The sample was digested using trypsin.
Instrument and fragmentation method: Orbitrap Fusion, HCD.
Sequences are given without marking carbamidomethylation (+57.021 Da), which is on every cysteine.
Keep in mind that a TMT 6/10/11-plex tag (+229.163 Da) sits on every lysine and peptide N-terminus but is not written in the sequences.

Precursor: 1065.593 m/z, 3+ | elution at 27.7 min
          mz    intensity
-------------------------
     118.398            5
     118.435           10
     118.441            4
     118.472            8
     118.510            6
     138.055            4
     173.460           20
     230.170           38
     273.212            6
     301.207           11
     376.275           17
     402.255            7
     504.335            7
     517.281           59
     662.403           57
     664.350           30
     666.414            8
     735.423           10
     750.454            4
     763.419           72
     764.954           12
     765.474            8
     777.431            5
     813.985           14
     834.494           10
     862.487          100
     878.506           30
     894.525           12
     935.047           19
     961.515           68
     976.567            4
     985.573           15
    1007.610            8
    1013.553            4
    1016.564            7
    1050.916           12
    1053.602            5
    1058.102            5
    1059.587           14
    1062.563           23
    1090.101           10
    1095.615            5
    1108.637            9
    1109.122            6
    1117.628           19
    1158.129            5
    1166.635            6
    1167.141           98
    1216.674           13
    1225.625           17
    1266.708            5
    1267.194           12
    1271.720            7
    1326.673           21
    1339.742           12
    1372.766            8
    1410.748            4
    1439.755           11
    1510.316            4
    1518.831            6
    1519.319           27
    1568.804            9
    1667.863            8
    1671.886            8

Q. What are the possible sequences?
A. ATDFVVPGPGKVEITYTPSDGTQK (prob. 0.99)

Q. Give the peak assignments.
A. b6 (862.487); y18(2+) (1167.141); b5 (763.419); y7 (961.515); b3 (517.281); y4 (662.403); intact tag (230.170); b4 (664.350); b13(2+) (878.506); y8 (1062.563); y10 (1326.673); b17(2+) (1117.628); b14(2+) (935.047); y1 (376.275); y9 (1225.625); b15(2+) (985.573); parent-H2O(3+) (1059.587); b12(2+) (813.985); y19(2+) (1216.674); y21(2+) (1339.742); b20(2+) (1267.194); y11 (1439.755); b1 (301.207); a5 (735.423); a6 (834.494); y16(2+) (1090.101); y12 (1568.804); y13 (1667.863); int. PGPGK (666.414); y2 (504.335); b8 (1016.564); b2 (402.255); b17-NH3(2+) (1109.122); a1 (273.212); y18-H2O(2+) (1158.129); y5 (777.431); b16-H2O(2+) (1058.102); b15-H2O(2+) (976.567)